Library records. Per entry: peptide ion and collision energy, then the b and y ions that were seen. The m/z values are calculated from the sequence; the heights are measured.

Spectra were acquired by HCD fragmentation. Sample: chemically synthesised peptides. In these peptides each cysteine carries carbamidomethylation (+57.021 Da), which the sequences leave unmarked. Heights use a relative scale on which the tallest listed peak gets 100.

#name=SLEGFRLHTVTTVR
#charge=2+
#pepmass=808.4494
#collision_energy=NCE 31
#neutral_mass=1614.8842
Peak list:
175.119 = 73 (y1); 201.123 = 20 (b2); 274.187 = 6 (y2); 375.235 = 8 (y3); 387.187 = 4 (b4)
476.283 = 10 (y4); 521.277 = 7 (b9^2); 541.825 = 5 (y9^2); 570.812 = 7 (b10^2); 575.351 = 6 (y5)
621.336 = 9 (b11^2); 643.870 = 100 (y11^2); 671.859 = 5 (b12^2); 676.399 = 16 (y6); 690.357 = 17 (b6)
708.391 = 3 (y12^2); 764.933 = 3 (y13^2); 803.441 = 8 (b7); 813.458 = 34 (y7); 926.542 = 26 (y8)
940.500 = 5 (b8); 1041.548 = 4 (b9); 1140.616 = 9 (b10); 1241.664 = 5 (b11); 1441.780 = 14 (b13)

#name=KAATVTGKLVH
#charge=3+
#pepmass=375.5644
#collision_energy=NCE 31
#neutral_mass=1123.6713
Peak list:
156.077 = 100 (y1); 200.139 = 3 (b2); 248.666 = 2 (y4^2); 255.145 = 16 (y2); 271.176 = 3 (b3)
277.176 = 5 (y5^2); 327.700 = 13 (y6^2); 368.229 = 13 (y3); 372.224 = 10 (b4); 377.235 = 5 (y7^2)
427.758 = 8 (y8^2); 435.774 = 1 (b9^2); 463.277 = 8 (y9^2); 471.293 = 6 (b5); 496.324 = 4 (y4)
498.795 = 7 (y10^2); 553.346 = 18 (y5); 629.362 = 3 (b7); 654.393 = 25 (y6); 753.462 = 5 (y7)
757.457 = 1 (b8); 854.509 = 3 (y8)

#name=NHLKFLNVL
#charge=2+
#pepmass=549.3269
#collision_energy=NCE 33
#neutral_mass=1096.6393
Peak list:
132.102 = 34 (y1); 231.170 = 28 (y2); 252.109 = 100 (b2); 365.193 = 55 (b3); 377.224 = 10 (b6^2)
434.245 = 14 (b7^2); 483.780 = 20 (b8^2); 492.305 = 7 (y8^2); 493.288 = 11 (b4); 640.357 = 13 (b5)
733.461 = 16 (y6); 753.441 = 35 (b6); 846.545 = 18 (y7); 867.484 = 54 (b7); 966.552 = 10 (b8)

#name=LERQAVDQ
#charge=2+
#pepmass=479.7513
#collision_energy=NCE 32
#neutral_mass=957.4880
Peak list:
147.076 = 63 (y1); 243.134 = 5 (b2); 262.103 = 67 (y2); 264.150 = 2 (b4^2); 299.669 = 9 (b5^2)
399.235 = 16 (b3); 406.717 = 7 (b7^2); 527.294 = 13 (b4); 598.331 = 71 (b5); 697.399 = 90 (b6)
716.369 = 15 (y6); 812.426 = 100 (b7); 845.411 = 10 (y7)

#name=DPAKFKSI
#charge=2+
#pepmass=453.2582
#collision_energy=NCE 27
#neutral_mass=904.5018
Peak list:
132.102 = 5 (y1); 213.087 = 6 (b2); 219.134 = 11 (y2); 284.124 = 6 (b3); 344.195 = 1 (b6^2)
347.218 = 5 (y6^2); 387.711 = 6 (b7^2); 395.745 = 100 (y7^2); 412.219 = 4 (b4); 494.297 = 7 (y4)
559.287 = 4 (b5); 622.392 = 10 (y5); 687.382 = 4 (b6); 693.429 = 12 (y6); 774.414 = 2 (b7)

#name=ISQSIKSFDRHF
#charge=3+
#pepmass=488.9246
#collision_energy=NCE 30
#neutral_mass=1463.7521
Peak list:
166.086 = 2 (y1); 201.123 = 7 (b2); 416.214 = 3 (b4); 459.246 = 5 (y3); 468.738 = 5 (y7^2)
525.280 = 4 (y8^2); 568.796 = 16 (y9^2); 574.273 = 3 (y4); 632.825 = 16 (y10^2); 676.341 = 100 (y11^2)
721.342 = 4 (y5); 808.374 = 13 (y6); 936.469 = 9 (y7); 1049.553 = 3 (y8); 1136.585 = 3 (y9)

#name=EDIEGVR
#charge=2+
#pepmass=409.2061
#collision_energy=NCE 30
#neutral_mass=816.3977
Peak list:
175.119 = 25 (y1); 245.077 = 16 (b2); 274.187 = 5 (y2); 287.171 = 3 (y5^2); 331.209 = 97 (y3)
460.251 = 100 (y4); 573.336 = 33 (y5); 688.362 = 12 (y6)

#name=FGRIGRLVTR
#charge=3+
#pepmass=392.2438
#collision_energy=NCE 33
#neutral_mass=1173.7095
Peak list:
175.119 = 49 (y1); 205.097 = 15 (b2); 276.167 = 43 (y2); 344.206 = 40 (b6^2); 351.224 = 35 (y6^2)
361.198 = 21 (b3); 375.235 = 57 (y3); 400.748 = 9 (b7^2); 407.767 = 100 (y7^2); 450.282 = 9 (b8^2)
474.282 = 9 (b4); 488.319 = 50 (y4); 500.806 = 13 (b9^2); 531.304 = 12 (b5)

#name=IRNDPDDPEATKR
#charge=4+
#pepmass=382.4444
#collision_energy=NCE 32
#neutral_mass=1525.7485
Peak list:
175.119 = 26 (y1); 192.621 = 2 (b3^2); 202.634 = 3 (y3^2); 234.470 = 2 (y6^3); 238.153 = 6 (y4^2)
250.135 = 19 (b4^2); 270.192 = 14 (b2); 298.661 = 2 (b5^2); 302.674 = 1 (y5^2); 303.214 = 8 (y2)
343.505 = 7 (y9^3); 351.201 = 100 (y6^2); 356.175 = 1 (b6^2); 384.235 = 26 (b3); 404.262 = 20 (y3)
408.714 = 11 (y7^2); 466.228 = 7 (y8^2); 475.299 = 60 (y4); 499.262 = 82 (b4); 514.754 = 5 (y9^2)
596.315 = 3 (b5); 604.341 = 43 (y5); 701.394 = 46 (y6); 711.342 = 4 (b6); 816.421 = 6 (y7)
826.369 = 3 (b7); 931.448 = 7 (y8)

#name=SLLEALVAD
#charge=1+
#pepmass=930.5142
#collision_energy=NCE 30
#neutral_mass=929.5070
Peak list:
201.123 = 24 (b2); 205.082 = 4 (y2); 304.150 = 5 (y3); 314.207 = 22 (b3); 443.250 = 26 (b4)
514.287 = 100 (b5); 627.371 = 52 (b6); 726.440 = 11 (b7)

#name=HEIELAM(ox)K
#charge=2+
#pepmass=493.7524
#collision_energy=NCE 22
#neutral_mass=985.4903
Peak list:
147.113 = 22 (y1); 267.109 = 100 (b2); 294.148 = 19 (y2); 347.182 = 9 (b6^2); 365.185 = 11 (y3)
380.193 = 16 (b3); 420.700 = 7 (b7^2); 478.269 = 16 (y4); 509.235 = 18 (b4); 607.312 = 18 (y5)
622.320 = 12 (b5); 693.357 = 34 (b6); 720.396 = 90 (y6); 840.392 = 25 (b7); 849.439 = 57 (y7)

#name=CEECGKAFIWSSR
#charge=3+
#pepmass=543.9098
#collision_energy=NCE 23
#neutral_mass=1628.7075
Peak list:
175.119 = 2 (y1); 262.151 = 4 (y2); 268.135 = 14 (y4^2); 290.081 = 23 (b2); 324.677 = 14 (y5^2)
349.183 = 25 (y3); 382.639 = 6 (b6^2); 398.211 = 5 (y6^2); 418.157 = 12 (b7^2); 419.123 = 10 (b3)
433.730 = 2 (y7^2); 491.691 = 31 (b8^2); 497.777 = 1 (y8^2); 526.288 = 14 (y9^2); 535.262 = 100 (y4)
548.234 = 31 (b9^2); 579.154 = 5 (b4); 606.303 = 22 (y10^2); 636.175 = 4 (b5); 641.273 = 8 (b10^2)
648.346 = 29 (y5); 670.824 = 87 (y11^2); 684.789 = 2 (b11^2); 735.346 = 15 (y12^2); 764.270 = 5 (b6)
795.415 = 14 (y6); 835.307 = 8 (b7); 866.452 = 9 (y7); 982.376 = 20 (b8); 1095.460 = 8 (b9)

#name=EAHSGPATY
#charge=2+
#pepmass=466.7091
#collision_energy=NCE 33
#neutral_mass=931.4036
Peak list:
182.081 = 100 (y1); 283.129 = 33 (y2); 290.130 = 2 (b6^2); 338.146 = 25 (b3); 425.178 = 17 (b4)
482.199 = 16 (b5); 650.289 = 39 (b7); 751.337 = 11 (b8)

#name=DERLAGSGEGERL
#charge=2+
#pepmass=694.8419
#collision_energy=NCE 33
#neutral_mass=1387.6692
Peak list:
245.077 = 5 (b2); 288.203 = 6 (y2); 401.178 = 6 (b3); 474.267 = 8 (y4); 514.262 = 1 (b4)
572.807 = 14 (y11^2); 585.299 = 2 (b5); 629.295 = 8 (b12^2); 637.328 = 100 (y12^2); 642.321 = 1 (b6)
660.331 = 2 (y6); 729.353 = 1 (b7); 747.363 = 1 (y7); 786.374 = 1 (b8); 804.385 = 5 (y8)
875.422 = 6 (y9); 915.417 = 4 (b9); 972.438 = 1 (b10); 988.506 = 4 (y10); 1101.481 = 2 (b11)